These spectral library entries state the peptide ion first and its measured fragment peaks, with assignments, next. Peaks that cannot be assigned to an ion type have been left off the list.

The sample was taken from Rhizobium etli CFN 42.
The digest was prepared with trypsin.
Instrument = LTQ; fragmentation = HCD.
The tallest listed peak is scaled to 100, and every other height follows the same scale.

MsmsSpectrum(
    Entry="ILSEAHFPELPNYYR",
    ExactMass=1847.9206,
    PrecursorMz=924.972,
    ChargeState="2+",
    mz=[110.07, 175.12, 199.18, 209.10, 227.18, 257.14, 285.14, 288.12, 330.17, 356.17, 401.21, 425.18, 514.29, 623.35, 651.35, 668.33, 695.32, 712.34, 770.42, 780.41, 798.42, 811.88, 825.43, 1024.51, 1034.50, 1051.53, 1137.59, 1198.59, 1335.65, 1406.69, 1407.70, 1622.78],
    intensity=[7, 8, 7, 5, 3, 4, 7, 3, 3, 5, 5, 4, 3, 12, 16, 4, 3, 13, 9, 3, 16, 4, 12, 3, 2, 100, 4, 34, 16, 4, 5, 3],
    annotation=["Imm-H", "y1", "a2", "int(AH)", "b2", "int(HF-CO)", "int(HF)", "int(SEA)", "int(LSE)", "int(AHF)", "int(LSEA)", "int(SEAH)", "b5", "a6", "b6", "y10(2+)", "y5-NH3", "y5", "a7", "b7-H2O", "b7", "y13(2+)", "y6", "b9", "y8-NH3", "y8", "b10", "y9", "y10", "y11", "y11 iso1", "y13"]
)
Confidence in the match: 0.99

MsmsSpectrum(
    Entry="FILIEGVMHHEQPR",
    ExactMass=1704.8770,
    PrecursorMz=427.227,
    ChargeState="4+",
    mz=[110.07, 120.08, 175.12, 233.17, 261.16, 272.17, 333.67, 374.25, 400.24, 402.20, 467.72, 529.27, 545.77, 601.28, 610.29, 666.33, 803.39, 934.43],
    intensity=[13, 100, 18, 35, 13, 11, 7, 7, 5, 13, 8, 10, 17, 19, 20, 32, 12, 7],
    annotation=["Imm-H", "Imm-F", "y1", "a2", "b2", "y2", "y5(2+)", "b3", "y3", "y6(2+)", "y7(2+)", "y4", "y9(2+)", "y10-H2O(2+)", "y10(2+)", "y5", "y6", "y7"]
)
Confidence in the match: 0.99

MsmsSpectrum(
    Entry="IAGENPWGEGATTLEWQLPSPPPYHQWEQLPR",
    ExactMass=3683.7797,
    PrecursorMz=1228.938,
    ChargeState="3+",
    mz=[159.09, 175.12, 185.13, 187.07, 242.15, 244.09, 256.15, 258.11, 272.17, 284.14, 301.12, 315.15, 371.19, 372.15, 468.21, 470.21, 485.24, 513.32, 725.87, 751.35, 768.37, 774.40, 817.91, 828.44, 866.44, 922.98, 954.44, 956.50, 1080.05, 1080.55, 1093.56, 1302.17, 1353.68, 1366.19, 1430.70, 1450.73, 1459.23, 1526.72, 1547.79, 1600.79, 1634.82, 1731.87],
    intensity=[27, 9, 10, 10, 11, 8, 12, 7, 18, 13, 21, 11, 9, 16, 12, 13, 18, 11, 29, 9, 7, 100, 8, 11, 34, 14, 9, 13, 10, 16, 10, 8, 17, 21, 11, 25, 24, 8, 42, 26, 7, 63],
    annotation=["Imm-W", "y1", "b2", "int(GE)", "b3", "int(EN)", "int(PW-CO)", "int(EQ)", "y2", "int(PW)", "int(GEN)", "int(WQ)", "b4", "int(AGEN)", "b5-NH3", "int(PWGE)", "b5", "y4", "y11(2+)", "b7-NH3", "b7", "y12(2+)", "y13(2+)", "y6", "y14(2+)", "y15(2+)", "b9", "y7", "y17(2+)", "y17(2+) iso1", "y8", "y21(2+)", "y10", "y23(2+)", "y24(2+)", "y11", "y25(2+)", "b15", "y12", "y27(2+)", "y13", "y14"]
)
Confidence in the match: 0.99

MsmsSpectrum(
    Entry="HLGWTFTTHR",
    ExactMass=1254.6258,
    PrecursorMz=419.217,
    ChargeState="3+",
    mz=[110.07, 112.09, 120.08, 143.12, 156.59, 158.09, 159.09, 171.11, 175.12, 223.16, 244.11, 251.15, 257.64, 290.16, 295.15, 308.17, 312.18, 413.23, 458.24, 466.26, 494.25, 514.28, 577.29, 595.30, 643.34, 661.35, 742.37, 744.38, 762.39],
    intensity=[43, 5, 100, 5, 4, 7, 8, 14, 79, 27, 4, 44, 5, 7, 6, 9, 15, 38, 27, 11, 12, 65, 29, 16, 6, 28, 5, 6, 7],
    annotation=["Imm-H", "Imm-R-NH3", "Imm-F", "int(LG-CO)", "y2(2+)", "y1-NH3", "Imm-W", "int(LG)", "y1", "a2", "int(GW)", "b2", "y4(2+)", "b3-H2O", "y2-NH3", "b3", "y2", "y3", "int(LGWT)", "a4", "b4", "y4", "b5-H2O", "b5", "y5-H2O", "y5", "b6", "y6-H2O", "y6"]
)
Confidence in the match: 0.99

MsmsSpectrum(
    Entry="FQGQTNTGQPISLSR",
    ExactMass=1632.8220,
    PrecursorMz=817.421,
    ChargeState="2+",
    mz=[120.08, 175.12, 186.09, 216.10, 244.14, 259.11, 262.15, 276.14, 333.16, 375.24, 462.27, 578.32, 670.86, 672.41, 800.47, 808.42, 857.49, 944.43, 958.54, 1054.57, 1055.58, 1072.58, 1155.62, 1173.63, 1340.70, 1358.71],
    intensity=[33, 12, 3, 4, 5, 12, 9, 45, 11, 9, 39, 3, 15, 100, 10, 5, 40, 5, 29, 3, 4, 33, 10, 30, 35, 28],
    annotation=["Imm-F", "y1", "int(QG)", "int(TN)", "y2-H2O", "b2-NH3", "y2", "b2", "b3", "y3", "y4", "y11-H2O(2+)", "y13-H2O(2+)", "y6", "y7", "precursor-H2O(2+)", "y8", "b9-H2O", "y9", "y10-H2O", "y10-H2O iso1", "y10", "y11-H2O", "y11", "y13-H2O", "y13"]
)
Confidence in the match: 0.99